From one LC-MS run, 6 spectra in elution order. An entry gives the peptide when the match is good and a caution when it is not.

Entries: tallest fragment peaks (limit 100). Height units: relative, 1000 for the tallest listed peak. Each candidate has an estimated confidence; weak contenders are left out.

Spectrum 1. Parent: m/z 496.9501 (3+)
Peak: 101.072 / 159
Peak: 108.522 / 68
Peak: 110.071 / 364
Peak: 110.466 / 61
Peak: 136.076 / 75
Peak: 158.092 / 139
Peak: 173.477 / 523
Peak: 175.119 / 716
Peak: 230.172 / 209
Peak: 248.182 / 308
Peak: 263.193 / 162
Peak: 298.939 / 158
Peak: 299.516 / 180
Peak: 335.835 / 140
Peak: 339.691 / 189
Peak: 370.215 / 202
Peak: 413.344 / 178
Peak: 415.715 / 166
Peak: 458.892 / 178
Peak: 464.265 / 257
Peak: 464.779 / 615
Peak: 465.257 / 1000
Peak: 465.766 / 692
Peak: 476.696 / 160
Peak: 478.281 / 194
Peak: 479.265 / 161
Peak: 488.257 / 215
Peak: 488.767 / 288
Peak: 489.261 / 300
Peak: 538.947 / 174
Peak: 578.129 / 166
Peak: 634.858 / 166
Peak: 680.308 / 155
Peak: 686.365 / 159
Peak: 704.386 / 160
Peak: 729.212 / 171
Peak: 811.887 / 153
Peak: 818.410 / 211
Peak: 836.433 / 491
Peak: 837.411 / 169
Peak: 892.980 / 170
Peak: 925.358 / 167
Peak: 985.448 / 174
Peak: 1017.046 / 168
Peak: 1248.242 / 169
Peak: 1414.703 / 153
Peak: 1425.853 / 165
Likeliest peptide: no reliable match

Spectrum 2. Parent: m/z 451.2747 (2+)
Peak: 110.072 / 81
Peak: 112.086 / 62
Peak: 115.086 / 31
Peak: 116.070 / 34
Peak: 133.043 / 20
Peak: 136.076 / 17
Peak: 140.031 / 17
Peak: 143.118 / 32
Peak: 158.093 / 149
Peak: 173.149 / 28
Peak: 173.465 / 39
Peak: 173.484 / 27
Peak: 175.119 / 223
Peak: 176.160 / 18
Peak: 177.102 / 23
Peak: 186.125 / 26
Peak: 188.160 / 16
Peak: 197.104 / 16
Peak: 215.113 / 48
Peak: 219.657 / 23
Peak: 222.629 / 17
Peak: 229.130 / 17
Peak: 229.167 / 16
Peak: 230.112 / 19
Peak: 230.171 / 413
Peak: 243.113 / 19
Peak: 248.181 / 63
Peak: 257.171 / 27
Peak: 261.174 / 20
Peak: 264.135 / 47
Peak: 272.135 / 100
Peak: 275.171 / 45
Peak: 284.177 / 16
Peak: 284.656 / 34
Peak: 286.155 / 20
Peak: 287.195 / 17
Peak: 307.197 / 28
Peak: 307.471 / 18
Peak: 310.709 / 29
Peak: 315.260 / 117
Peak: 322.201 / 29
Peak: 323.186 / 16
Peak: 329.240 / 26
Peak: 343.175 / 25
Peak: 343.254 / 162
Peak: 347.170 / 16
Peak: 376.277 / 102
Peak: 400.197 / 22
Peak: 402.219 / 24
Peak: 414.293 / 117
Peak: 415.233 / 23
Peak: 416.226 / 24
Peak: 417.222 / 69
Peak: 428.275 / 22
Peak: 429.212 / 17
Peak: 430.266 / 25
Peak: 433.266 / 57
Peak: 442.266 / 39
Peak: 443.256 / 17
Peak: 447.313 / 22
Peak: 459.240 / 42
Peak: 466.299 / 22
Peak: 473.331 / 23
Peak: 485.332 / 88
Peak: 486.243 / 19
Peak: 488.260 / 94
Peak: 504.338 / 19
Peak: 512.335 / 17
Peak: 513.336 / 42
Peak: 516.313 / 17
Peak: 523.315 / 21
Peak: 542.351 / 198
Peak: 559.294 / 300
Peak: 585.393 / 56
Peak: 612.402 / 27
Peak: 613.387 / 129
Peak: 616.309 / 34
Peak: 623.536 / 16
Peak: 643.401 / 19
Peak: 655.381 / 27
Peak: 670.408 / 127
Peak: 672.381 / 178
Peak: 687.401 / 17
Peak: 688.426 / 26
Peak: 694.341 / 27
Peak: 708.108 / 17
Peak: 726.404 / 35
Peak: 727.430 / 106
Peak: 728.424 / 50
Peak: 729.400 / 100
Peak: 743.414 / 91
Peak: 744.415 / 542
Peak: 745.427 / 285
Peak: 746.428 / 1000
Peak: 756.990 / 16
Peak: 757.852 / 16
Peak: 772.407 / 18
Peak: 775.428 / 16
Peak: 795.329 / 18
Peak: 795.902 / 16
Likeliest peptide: [+229.1629]-LAAGAGGR, probability 0.95
Bonds covered: 7 of 7
Peak labels: imm R-NH3 at 112.086, y1-NH3 at 158.093, y1 at 175.119, y2-NH3 at 215.113, tag ion at 230.171, y3-NH3 at 272.135, a1 at 315.260, y4-NH3 at 343.175, b1 at 343.254, y5-NH3 at 400.197, b2 at 414.293, y5 at 417.222, precursor-H2O++ at 442.266, b3 at 485.332, y6 at 488.260, b4 at 542.351, y7 at 559.294, a5 at 585.393, b5 at 613.387, b6 at 670.408, b7 at 727.430

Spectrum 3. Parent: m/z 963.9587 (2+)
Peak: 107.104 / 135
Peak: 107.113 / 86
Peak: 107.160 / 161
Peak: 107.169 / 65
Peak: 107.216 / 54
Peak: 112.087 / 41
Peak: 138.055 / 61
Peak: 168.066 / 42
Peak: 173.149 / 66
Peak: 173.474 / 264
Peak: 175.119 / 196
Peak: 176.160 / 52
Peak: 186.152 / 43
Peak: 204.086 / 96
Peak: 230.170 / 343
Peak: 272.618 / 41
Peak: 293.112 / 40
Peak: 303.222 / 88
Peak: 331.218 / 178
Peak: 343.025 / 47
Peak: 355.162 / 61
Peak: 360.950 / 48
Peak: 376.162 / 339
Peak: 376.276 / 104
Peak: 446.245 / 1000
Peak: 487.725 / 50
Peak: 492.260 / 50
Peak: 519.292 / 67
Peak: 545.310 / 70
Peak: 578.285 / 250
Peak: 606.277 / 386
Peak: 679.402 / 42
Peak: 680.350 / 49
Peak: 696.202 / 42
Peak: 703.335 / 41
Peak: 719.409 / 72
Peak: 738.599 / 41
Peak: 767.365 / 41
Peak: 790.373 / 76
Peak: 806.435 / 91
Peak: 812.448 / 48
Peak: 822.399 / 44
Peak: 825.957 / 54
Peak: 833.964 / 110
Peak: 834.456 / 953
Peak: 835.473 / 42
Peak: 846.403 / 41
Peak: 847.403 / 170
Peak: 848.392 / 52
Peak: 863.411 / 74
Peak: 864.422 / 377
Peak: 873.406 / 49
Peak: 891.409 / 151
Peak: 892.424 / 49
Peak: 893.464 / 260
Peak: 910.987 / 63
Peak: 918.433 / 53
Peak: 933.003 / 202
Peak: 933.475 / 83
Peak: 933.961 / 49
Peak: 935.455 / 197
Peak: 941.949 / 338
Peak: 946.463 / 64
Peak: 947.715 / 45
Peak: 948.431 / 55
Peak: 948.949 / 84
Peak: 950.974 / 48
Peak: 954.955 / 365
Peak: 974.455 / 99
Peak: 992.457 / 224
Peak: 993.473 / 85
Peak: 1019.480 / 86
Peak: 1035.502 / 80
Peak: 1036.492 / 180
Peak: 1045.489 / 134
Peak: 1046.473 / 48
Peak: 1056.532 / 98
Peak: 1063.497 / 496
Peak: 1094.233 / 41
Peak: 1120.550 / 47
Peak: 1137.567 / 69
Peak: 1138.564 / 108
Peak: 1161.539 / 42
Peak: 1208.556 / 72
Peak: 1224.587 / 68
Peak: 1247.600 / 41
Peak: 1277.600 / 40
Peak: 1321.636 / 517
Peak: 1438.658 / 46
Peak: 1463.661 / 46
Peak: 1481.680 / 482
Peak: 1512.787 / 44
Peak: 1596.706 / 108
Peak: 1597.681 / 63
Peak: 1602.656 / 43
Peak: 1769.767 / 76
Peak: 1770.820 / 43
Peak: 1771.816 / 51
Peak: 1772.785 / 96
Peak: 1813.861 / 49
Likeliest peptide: unidentified

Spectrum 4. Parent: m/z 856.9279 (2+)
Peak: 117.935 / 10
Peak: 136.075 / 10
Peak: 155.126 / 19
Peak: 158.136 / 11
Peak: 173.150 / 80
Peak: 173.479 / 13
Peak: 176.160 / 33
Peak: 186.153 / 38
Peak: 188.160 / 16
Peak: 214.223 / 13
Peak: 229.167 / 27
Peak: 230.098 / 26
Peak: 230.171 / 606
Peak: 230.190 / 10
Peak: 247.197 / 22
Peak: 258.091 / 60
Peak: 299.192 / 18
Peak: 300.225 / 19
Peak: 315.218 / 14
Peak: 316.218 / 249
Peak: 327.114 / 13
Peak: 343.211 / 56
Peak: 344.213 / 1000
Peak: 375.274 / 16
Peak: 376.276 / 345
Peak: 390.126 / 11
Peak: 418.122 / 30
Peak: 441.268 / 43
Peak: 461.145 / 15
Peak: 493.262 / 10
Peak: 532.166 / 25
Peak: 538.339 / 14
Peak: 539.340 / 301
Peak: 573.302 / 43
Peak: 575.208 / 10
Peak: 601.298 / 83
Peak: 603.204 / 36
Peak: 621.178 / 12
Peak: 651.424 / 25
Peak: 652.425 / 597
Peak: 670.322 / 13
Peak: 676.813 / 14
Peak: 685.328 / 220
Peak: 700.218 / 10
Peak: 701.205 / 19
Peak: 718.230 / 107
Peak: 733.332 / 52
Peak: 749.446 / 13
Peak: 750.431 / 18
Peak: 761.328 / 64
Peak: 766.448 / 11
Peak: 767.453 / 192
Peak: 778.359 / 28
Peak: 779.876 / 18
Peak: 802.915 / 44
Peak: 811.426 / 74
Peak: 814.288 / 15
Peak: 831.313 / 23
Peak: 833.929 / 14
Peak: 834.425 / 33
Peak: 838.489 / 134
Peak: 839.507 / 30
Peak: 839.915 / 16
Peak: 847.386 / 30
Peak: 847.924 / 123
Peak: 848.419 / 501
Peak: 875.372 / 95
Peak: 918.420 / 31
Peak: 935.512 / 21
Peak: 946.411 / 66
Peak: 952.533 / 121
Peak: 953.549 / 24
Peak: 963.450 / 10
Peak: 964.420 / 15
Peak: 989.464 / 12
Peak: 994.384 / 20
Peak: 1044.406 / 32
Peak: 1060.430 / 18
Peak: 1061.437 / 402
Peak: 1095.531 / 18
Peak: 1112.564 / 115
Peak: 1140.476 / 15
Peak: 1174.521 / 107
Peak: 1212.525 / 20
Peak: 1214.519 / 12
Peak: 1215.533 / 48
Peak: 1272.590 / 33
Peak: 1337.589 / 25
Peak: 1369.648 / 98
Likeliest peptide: [+229.1629]-NPC[+57.0215]C[+57.0215]NADLYK[+229.1629], probability 0.99
Bonds covered: 9 of 9
From protein: Pherophorin domain-containing protein (CHLRE_12g506750v5, A0A2K3D2V8)
Peak labels: imm Y at 136.075, int(PC[+57.0215]-CO) at 230.098, tag ion at 230.171, int(PC[+57.0215]) at 258.091, a1 at 316.218, b1 at 344.213, y1 at 376.276, int(PC[+57.0215]C[+57.0215]) at 418.122, b2 at 441.268, int(C[+57.0215]NAD) at 461.145, int(PC[+57.0215]C[+57.0215]N) at 532.166, y2 at 539.340, a3 at 573.302, b3 at 601.298, int(PC[+57.0215]C[+57.0215]NA) at 603.204, y3 at 652.425, y9-NH3++ at 676.813, y9++ at 685.328, int(PC[+57.0215]C[+57.0215]NAD) at 718.230, a4 at 733.332, y4-H2O at 749.446, y4-NH3 at 750.431, b4 at 761.328, y4 at 767.453, y5 at 838.489, precursor-H2O++ at 847.924, precursor-NH3++ at 848.419, b5 at 875.372, a6 at 918.420, y6-NH3 at 935.512, b6 at 946.411, y6 at 952.533, b7-NH3 at 1044.406, b7 at 1061.437, y7-NH3 at 1095.531, y7 at 1112.564, b8 at 1174.521, y8 at 1272.590, b9 at 1337.589, y9 at 1369.648

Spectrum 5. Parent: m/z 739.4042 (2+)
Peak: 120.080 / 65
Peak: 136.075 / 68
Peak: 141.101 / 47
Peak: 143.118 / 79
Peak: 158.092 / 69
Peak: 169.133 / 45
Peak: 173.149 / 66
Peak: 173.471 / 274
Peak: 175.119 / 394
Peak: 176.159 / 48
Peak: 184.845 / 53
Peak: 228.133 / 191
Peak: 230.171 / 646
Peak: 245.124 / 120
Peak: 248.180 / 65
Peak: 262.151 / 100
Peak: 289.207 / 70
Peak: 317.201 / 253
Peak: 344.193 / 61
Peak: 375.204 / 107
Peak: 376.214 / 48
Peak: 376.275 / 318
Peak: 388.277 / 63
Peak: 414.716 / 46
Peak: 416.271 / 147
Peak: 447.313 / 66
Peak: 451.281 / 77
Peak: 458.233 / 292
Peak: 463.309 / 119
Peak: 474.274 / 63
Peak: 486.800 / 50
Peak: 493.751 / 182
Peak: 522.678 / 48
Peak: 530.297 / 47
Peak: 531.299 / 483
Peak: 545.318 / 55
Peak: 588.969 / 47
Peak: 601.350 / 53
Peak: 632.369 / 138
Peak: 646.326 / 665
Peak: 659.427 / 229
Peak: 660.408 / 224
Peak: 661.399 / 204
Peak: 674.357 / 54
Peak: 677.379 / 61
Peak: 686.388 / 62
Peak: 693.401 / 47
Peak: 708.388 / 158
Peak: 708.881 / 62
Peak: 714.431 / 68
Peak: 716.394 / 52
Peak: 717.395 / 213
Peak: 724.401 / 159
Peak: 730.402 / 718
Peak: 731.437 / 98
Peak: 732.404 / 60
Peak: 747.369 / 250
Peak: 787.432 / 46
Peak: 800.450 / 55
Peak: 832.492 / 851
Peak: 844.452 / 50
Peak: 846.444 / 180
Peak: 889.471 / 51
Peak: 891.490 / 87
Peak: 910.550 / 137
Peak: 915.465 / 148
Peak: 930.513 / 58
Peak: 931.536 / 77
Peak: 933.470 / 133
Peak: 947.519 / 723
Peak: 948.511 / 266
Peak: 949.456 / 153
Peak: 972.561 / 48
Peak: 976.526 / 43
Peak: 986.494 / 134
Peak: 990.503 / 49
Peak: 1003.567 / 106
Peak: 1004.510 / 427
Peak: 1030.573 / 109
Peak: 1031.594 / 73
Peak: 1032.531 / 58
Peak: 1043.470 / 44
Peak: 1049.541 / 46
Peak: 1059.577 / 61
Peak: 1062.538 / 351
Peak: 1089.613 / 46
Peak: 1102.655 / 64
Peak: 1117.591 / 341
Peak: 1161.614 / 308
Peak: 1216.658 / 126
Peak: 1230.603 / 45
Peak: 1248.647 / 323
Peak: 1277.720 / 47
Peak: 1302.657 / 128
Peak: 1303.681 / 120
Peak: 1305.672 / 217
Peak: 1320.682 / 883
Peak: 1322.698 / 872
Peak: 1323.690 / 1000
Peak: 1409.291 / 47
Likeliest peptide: [+229.1629]-SVDDTVSALVSR, probability 0.99
Bonds covered: 11 of 11
From protein: Sulfatase N-terminal domain-containing protein (CHLRE_02g085850v5, A0A2K3E0V8)
Peak labels: y1-NH3 at 158.092, y1 at 175.119, tag ion at 230.171, y2-NH3 at 245.124, y2 at 262.151, a1 at 289.207, b1 at 317.201, y3-NH3 at 344.193, a2 at 388.277, b2 at 416.271, b3 at 531.299, y6 at 632.369, b4 at 646.326, precursor-H2O++ at 730.402, y7 at 731.437, b5 at 747.369, y8 at 832.492, b6 at 846.444, b7-H2O at 915.465, b7 at 933.470, y9 at 947.519, b8-H2O at 986.494, b8 at 1004.510, y10 at 1062.538, b9 at 1117.591, y11 at 1161.614, b10 at 1216.658, b11 at 1303.681

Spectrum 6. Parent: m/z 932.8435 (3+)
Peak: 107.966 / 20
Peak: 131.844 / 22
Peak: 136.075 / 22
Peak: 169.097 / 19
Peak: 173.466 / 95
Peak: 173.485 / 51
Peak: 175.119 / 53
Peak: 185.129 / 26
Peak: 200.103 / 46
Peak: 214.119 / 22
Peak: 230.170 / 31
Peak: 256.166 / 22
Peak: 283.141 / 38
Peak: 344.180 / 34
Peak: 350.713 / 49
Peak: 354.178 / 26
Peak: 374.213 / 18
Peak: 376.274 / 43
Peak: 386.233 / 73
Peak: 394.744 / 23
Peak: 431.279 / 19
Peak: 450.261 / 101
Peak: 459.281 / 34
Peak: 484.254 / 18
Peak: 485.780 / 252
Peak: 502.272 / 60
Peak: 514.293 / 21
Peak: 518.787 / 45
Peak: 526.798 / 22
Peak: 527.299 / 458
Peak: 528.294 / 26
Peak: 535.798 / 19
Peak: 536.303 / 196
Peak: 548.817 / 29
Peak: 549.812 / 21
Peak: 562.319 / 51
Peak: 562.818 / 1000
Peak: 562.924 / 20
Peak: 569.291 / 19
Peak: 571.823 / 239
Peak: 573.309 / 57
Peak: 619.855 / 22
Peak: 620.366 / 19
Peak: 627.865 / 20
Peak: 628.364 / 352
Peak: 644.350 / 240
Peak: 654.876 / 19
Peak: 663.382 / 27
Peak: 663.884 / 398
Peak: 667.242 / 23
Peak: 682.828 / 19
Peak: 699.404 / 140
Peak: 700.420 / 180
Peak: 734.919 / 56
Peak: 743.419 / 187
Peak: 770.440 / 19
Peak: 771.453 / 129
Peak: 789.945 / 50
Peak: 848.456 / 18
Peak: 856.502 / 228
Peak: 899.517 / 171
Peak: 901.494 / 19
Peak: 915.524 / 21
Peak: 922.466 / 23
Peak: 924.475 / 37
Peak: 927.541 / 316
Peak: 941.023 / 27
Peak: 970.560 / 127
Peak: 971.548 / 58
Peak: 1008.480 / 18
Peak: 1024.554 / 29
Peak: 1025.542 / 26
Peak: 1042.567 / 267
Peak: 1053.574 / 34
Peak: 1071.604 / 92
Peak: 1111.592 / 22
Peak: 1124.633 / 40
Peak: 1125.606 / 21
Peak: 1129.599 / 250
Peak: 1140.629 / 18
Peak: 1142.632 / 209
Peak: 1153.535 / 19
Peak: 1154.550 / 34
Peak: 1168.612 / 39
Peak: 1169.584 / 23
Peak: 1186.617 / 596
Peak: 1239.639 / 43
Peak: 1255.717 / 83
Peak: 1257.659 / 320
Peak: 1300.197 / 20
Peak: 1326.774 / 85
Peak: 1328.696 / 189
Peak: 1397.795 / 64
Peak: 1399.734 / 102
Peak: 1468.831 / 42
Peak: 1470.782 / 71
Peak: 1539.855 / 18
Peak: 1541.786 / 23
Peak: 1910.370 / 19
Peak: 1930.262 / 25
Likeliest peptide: no peptide assigned

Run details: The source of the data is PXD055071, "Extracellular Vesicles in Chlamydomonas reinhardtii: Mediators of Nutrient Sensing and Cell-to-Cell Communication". Sample origin: Chlamydomonas reinhardtii. Sample details: material: extracellular vesicles from culture medium. Digested with trypsin. Recorded with HCD fragmentation (instrument: Orbitrap Fusion).